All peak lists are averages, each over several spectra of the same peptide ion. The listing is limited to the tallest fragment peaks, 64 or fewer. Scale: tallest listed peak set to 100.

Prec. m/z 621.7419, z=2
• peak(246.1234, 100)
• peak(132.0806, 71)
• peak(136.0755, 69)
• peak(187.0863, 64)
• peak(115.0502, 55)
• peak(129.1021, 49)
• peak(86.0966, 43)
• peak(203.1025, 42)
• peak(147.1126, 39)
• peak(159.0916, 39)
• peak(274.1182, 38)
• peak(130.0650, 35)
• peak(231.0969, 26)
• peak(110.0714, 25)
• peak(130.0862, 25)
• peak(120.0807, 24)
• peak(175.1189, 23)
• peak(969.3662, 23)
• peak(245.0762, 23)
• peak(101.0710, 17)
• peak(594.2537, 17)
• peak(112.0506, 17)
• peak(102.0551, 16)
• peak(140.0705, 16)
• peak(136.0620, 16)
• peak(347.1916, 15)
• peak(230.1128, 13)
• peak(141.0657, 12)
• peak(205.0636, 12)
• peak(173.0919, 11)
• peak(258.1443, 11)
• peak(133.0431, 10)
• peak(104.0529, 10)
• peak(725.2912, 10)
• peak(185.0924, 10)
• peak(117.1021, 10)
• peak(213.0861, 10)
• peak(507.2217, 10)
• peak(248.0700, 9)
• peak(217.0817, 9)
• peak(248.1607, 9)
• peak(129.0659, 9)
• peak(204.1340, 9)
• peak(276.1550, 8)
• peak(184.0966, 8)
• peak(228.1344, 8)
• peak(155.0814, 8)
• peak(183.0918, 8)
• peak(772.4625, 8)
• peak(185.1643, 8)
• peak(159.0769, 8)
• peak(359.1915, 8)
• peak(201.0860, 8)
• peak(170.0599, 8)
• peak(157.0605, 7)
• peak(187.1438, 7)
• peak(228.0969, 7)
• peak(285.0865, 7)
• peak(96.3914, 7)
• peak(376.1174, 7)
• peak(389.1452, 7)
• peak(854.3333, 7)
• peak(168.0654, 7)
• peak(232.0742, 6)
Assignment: SWDEMSC[Carbamidomethyl]AEK
Chance of being right: 0.99
Could also be: none
Mods: carbamidomethylation on C7
Chemical formula: C50H75N13O20S2
Matched intensity: 35%
Bond coverage: 8 of 9
Order not shown by the fragments: S1-W2
Matched peaks: 246.1234: a2 | 129.1021: y1-H2O | 147.1126: y1 | 159.0916: imm W | 274.1182: b2 | 130.0862: y1-NH3 | 969.3662: y8 | 594.2537: y5 | 102.0551: imm E | 347.1916: y3 | 258.1443: y2-H2O | 133.0431: imm C(cam) | 104.0529: imm M | 725.2912: y6 | 507.2217: y4 | 276.1550: y2 | 376.1174: DEM internal | 389.1452: b3 | 854.3333: y7

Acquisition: The specimen is from Escherichia coli. MS2 fragmentation method: HCD.